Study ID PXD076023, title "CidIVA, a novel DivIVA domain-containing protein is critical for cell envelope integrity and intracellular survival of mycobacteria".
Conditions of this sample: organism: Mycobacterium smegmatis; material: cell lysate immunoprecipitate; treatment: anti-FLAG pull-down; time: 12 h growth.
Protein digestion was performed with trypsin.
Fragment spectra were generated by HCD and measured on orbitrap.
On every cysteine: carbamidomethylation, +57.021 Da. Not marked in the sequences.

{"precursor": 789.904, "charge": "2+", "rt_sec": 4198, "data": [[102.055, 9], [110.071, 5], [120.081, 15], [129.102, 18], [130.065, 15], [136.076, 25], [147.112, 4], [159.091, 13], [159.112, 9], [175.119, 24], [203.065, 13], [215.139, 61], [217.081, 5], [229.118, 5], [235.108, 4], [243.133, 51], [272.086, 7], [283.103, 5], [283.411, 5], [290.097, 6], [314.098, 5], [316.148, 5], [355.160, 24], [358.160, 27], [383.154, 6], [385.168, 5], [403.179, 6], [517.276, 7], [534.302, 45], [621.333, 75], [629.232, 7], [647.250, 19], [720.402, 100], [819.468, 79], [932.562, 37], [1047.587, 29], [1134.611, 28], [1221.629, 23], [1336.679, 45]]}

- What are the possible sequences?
    LEDSSDLVVSPYVR (99%)

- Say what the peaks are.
  102.055 -> imm E | 136.076 -> imm Y | 175.119 -> y1 | 203.065 -> internal DS | 215.139 -> a2 | 229.118 -> internal DL | 243.133 -> b2 | 272.086 -> internal DSS-H2O | 290.097 -> internal DSS | 316.148 -> internal SDL | 358.160 -> b3 | 403.179 -> internal SSDL | 517.276 -> y4-NH3 | 534.302 -> y4 | 621.333 -> y5 | 647.250 -> b6 | 720.402 -> y6 | 819.468 -> y7 | 932.562 -> y8 | 1047.587 -> y9 | 1134.611 -> y10 | 1336.679 -> y12

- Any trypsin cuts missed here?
  None were missed.